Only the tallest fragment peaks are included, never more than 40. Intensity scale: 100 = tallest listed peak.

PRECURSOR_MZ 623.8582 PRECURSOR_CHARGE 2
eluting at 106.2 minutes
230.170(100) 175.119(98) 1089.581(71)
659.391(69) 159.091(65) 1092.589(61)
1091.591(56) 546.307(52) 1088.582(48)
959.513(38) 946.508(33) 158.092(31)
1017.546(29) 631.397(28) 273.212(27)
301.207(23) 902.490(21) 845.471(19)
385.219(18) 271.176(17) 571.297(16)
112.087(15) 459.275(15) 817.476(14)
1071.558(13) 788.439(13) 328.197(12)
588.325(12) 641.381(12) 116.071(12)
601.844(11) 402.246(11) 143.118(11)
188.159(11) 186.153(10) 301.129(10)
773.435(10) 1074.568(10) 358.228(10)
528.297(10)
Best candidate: (+229.16)-AGTSLWGGLR 0.99
Chemical formula: C53[13C]4H92N15[15N]O15
Precursor mass error: -1.1 ppm
Explained intensity: 69%
Backbone bonds with an ion: 9 of 9
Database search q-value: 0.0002
Protein's organism: Mus musculus
Fragment assignments: 112.087 (R-NH3 immonium), 158.092 (y1-NH3), 159.091 (W immonium), 175.119 (y1), 230.170 (intact tag), 271.176 (y2-NH3), 273.212 (a1), 301.129 (int(WGG)), 301.207 (b1), 328.197 (y3-NH3), 358.228 (b2), 385.219 (y4-NH3), 402.246 (y4), 459.275 (b3), 528.297 (b4-H2O), 546.307 (b4), 571.297 (y5-NH3), 588.325 (y5), 631.397 (a5), 641.381 (b5-H2O), 659.391 (b5), 788.439 (y7), 817.476 (a6), 845.471 (b6), 902.490 (b7), 946.508 (y9), 959.513 (b8)

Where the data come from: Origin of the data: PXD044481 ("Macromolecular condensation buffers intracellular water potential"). In terms of species, the sample is from Mus musculus. The sample: material: primary lung fibroblasts; tmt channels: control, hypoosmotic, hyperosmotic, low temperature, high temperature (duplicates) mixed in one run. Peptides were generated by digestion with trypsin. Data were collected with HCD fragmentation on Q Exactive.